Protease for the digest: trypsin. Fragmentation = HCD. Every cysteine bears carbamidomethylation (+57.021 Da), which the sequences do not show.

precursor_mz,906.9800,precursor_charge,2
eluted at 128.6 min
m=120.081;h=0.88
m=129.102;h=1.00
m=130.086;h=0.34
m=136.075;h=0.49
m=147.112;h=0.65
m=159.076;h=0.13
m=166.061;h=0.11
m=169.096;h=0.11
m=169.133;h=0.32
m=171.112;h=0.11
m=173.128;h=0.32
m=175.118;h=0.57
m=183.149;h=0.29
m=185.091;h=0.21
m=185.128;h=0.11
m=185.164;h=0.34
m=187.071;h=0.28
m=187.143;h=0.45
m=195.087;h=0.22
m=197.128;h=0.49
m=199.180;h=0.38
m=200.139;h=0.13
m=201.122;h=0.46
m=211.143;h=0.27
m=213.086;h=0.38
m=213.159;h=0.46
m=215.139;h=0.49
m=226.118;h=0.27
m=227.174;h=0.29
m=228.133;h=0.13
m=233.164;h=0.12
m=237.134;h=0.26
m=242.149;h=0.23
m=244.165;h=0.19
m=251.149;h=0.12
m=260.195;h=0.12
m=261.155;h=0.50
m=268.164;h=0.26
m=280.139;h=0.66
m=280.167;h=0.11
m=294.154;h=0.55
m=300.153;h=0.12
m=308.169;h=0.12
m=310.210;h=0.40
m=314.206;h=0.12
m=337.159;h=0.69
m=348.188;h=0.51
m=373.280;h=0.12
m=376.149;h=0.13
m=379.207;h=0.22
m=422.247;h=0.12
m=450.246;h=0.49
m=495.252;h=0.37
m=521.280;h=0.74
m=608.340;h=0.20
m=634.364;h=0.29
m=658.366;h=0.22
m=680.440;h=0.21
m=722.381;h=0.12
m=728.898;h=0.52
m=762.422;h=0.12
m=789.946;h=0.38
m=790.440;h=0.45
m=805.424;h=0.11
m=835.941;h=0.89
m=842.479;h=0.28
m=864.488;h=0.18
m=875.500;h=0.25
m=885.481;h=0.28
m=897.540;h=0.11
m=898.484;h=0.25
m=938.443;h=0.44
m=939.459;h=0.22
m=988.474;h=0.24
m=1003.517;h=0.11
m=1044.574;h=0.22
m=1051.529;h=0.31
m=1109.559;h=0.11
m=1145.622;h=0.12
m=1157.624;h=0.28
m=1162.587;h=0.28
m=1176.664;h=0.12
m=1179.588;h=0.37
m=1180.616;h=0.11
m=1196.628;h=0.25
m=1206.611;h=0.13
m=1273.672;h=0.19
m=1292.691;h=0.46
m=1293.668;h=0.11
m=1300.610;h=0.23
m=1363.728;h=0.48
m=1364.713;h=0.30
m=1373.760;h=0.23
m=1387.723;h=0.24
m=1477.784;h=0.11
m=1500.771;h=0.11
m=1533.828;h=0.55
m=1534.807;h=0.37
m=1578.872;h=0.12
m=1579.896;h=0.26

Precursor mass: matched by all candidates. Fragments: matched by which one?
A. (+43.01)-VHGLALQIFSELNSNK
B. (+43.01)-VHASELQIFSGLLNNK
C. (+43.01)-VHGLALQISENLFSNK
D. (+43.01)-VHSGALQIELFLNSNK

(+43.01)-VHGLALQISENLFSNK, candidate C.

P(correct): 0.99
Annotated peaks: immonium F at 120.081, y1-H2O at 129.102, y1-NH3 at 130.086, y1 at 147.112, int(GLA) at 242.149, y2 at 261.155, b2 at 280.139, int(HGL) at 308.169, b3 at 337.159, y3 at 348.188, int(HGLA) at 379.207, a4 at 422.247, b4 at 450.246, y4 at 495.252, b5 at 521.280, y5 at 608.340, b6 at 634.364, y6 at 722.381, b7 at 762.422, y15(2+) at 835.941, b8 at 875.500, precursor-NH3(2+) at 898.484, y8 at 938.443, y9 at 1051.529, y10-NH3 at 1162.587, y10 at 1179.588, y11 at 1292.691, y12 at 1363.728, y14 at 1533.828, b14-H2O at 1534.807